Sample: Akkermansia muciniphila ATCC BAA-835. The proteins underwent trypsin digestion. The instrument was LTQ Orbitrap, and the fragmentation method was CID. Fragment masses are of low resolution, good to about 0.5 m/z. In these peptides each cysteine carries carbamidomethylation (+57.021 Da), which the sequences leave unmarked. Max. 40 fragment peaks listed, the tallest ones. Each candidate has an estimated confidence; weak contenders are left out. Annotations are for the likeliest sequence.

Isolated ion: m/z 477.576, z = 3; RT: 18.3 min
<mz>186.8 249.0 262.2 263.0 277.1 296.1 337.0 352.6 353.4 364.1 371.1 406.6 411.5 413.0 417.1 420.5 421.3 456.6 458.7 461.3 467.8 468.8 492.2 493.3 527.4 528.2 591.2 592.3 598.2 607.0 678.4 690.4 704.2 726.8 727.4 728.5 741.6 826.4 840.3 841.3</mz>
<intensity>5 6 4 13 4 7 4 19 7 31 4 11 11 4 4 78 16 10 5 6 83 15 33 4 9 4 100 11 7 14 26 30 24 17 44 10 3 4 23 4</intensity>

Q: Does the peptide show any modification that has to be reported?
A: No reportable modification.

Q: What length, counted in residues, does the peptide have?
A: It contains 13 residues.

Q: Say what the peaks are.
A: 262.2 is y2 +DK, 492.2 is y4 +DD, 591.2 is y5 +V, 704.2 is y6 +I, 352.6 is y6^2, 417.1 is y7^2 +E, 458.7 is y12^3, 527.4 is b5, 598.2 is b6 +A, 727.4 is b7 +E, 364.1 is b7^2, 840.3 is b8 +I, 420.5 is b8^2, 678.4 is y12-H2O^2, 461.3 is b9-H2O^2, 493.3 is y4 isotope, 592.3 is y5 isotope, 728.5 is b7 isotope, 841.3 is b8 isotope

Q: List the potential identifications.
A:
  GRVVDAEIVDDDK (99%)

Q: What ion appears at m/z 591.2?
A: m/z 591.2 is labelled y5, which refers to the last 5 residues (VDDDK), charge 1+.

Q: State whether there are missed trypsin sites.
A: Yes; the enzyme missed 1, after R2.

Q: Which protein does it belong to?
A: Chaperone protein DnaK (dnaK, B2UKV6), residues 630 to 642.